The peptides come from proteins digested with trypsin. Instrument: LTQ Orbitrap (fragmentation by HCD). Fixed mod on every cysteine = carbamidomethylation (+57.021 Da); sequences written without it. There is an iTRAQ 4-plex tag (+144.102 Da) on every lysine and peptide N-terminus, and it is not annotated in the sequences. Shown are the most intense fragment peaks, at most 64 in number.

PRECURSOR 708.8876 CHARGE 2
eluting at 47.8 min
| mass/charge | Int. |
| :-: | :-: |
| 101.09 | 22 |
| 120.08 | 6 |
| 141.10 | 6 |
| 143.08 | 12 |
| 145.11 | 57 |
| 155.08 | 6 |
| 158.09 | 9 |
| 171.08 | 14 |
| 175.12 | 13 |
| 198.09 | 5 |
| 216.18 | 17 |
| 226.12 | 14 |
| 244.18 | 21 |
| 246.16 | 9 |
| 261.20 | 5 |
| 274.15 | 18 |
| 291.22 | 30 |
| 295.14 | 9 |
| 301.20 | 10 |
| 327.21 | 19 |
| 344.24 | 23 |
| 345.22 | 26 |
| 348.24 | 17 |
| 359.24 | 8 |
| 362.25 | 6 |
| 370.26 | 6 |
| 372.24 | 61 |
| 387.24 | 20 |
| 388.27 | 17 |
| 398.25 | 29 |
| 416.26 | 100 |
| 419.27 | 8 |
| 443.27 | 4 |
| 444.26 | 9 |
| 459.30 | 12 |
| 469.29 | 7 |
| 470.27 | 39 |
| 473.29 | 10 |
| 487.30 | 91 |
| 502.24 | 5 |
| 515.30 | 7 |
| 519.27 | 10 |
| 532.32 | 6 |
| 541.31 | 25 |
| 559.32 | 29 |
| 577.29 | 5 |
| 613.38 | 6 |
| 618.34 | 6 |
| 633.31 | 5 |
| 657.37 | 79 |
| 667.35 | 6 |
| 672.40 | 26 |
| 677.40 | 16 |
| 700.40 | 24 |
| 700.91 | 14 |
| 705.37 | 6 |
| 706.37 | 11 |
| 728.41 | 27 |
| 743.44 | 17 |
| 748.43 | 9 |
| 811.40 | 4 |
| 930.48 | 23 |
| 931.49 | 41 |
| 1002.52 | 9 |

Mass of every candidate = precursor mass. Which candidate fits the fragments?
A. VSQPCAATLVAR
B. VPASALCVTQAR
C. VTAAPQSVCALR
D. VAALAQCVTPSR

Final answer: C, VTAAPQSVCALR. Ion types: b and y; matched: 4 for A, 3 for B, 10 for C and 3 for D.

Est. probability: 99%
Peak annotations:
145.11 → cleaved tag
158.09 → y1-NH3
175.12 → y1
216.18 → a1
244.18 → b1
327.21 → b2-H2O
345.22 → b2
359.24 → y3
388.27 → a3
398.25 → b3-H2O
416.26 → b3
459.30 → a4
469.29 → b4-H2O
487.30 → b4
502.24 → y4-NH3
519.27 → y4
618.34 → y5
705.37 → y6
930.48 → y8